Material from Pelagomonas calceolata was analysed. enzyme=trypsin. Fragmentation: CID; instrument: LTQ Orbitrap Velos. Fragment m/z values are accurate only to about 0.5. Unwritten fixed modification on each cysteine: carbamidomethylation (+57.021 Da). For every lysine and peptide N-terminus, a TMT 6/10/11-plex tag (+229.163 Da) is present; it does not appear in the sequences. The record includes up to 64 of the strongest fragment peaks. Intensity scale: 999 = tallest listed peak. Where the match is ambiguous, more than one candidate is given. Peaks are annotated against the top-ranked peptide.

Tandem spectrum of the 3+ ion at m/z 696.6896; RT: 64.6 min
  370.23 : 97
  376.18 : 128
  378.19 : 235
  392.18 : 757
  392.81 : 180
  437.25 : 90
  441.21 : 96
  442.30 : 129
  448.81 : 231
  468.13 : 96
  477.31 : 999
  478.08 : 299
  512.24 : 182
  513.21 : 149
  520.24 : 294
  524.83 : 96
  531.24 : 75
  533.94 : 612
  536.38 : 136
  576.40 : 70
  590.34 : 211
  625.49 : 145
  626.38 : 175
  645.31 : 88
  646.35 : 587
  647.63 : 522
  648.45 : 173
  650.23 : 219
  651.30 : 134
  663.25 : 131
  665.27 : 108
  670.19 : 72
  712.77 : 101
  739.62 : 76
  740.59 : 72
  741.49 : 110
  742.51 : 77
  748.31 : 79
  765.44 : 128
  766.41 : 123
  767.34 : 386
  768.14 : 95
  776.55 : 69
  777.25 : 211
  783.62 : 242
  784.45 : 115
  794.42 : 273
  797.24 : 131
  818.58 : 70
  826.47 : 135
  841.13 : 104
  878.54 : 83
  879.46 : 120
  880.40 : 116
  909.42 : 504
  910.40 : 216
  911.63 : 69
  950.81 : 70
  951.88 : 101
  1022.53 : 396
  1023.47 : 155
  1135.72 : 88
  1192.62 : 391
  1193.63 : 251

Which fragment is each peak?
* 477.31 = b7^2+
* 392.18 = b5^2+
* 533.94 = b8^2+
* 646.35 = b4
* 647.63 = b10^2+
* 909.42 = y7
* 1022.53 = y8
* 1192.62 = y10
* 520.24 = y13^3+
* 794.42 = y6
* 1193.63 = y10 isotope
* 448.81 = b6^2+
* 910.40 = y7 isotope
* 590.34 = b9^2+
* 1023.47 = y8 isotope
* 536.38 = y4
* 826.47 = b13^2+
* 765.44 = b5-H2O
* 665.27 = y5
* 524.83 = b8-H2O^2+
* 437.25 = y3
* 1135.72 = y9
* 878.54 = b6-H2O
* 531.24 = b3

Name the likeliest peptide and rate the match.
AVMDHLGLLDEEVMMR
Conf.: 0.99

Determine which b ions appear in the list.
b3, b4, b5, b6, b7, b8, b9, b10 and b13.

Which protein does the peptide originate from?
Assimilatory sulfite reductase (ferredoxin) (PCAL00307_LOCUS11907, A0A7S3ZWP3), residues 552 to 567.

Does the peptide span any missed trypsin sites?
None.

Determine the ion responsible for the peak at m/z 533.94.
The ion b8^2+ accounts for m/z 533.94: the first 8 residues (AVMDHLGL), charge 2+.